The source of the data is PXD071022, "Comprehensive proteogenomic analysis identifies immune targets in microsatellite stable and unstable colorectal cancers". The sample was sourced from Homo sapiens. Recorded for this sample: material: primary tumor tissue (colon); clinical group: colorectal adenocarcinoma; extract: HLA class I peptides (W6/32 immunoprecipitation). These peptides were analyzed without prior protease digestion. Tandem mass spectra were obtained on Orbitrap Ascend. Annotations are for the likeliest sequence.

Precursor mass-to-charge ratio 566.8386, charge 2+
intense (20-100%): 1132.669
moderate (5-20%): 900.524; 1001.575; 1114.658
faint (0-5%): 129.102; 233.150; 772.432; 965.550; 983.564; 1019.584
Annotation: 233.150 y2 +TL; 772.432 b6; 900.524 b7 +K; 1001.575 b8 +T; 983.564 b8-H2O; 1132.669 precursor
ID: KTREKEKTL
Chance of being right: 90%
Mods: none | Elemental formula: C48H89N15O16 | Theoretical neutral mass: 1131.6612 Da | Mass error: +1.3 ppm | Bond coverage: 3 of 8 | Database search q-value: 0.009 | Order taken from the database: K1-E6